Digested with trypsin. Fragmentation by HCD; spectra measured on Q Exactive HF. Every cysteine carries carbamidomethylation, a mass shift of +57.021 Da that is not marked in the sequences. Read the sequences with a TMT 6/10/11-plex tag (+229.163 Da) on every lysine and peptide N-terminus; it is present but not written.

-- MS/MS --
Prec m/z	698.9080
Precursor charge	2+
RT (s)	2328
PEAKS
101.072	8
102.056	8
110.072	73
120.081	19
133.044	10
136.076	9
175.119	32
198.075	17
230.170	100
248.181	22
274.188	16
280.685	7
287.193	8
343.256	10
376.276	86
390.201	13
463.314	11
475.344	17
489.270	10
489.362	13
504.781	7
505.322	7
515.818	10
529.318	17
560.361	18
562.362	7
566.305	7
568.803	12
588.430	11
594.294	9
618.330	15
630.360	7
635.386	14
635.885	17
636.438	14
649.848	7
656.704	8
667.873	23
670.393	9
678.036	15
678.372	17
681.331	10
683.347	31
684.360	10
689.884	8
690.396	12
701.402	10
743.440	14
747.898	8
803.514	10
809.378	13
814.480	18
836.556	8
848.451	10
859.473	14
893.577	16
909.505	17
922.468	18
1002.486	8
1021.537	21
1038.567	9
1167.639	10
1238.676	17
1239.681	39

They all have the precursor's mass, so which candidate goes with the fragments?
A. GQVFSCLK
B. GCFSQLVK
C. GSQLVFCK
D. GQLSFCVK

GCFSQLVK, option B. The counts of b and y ions that match are 4 for A, 10 for B, 3 for C and 6 for D.

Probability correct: 0.99
Fragment ions: 376.28: y1; 475.34: y2; 588.43: y3; 803.51: y5; 287.19: b1; 594.29: b3; 681.33: b4; 809.38: b5; 922.47: b6; 1021.54: b7; 566.31: a3; 690.40: precursor-NH3++; 101.07: immonium Q; 120.08: immonium F; 133.04: immonium C(cam); 230.17: tag ion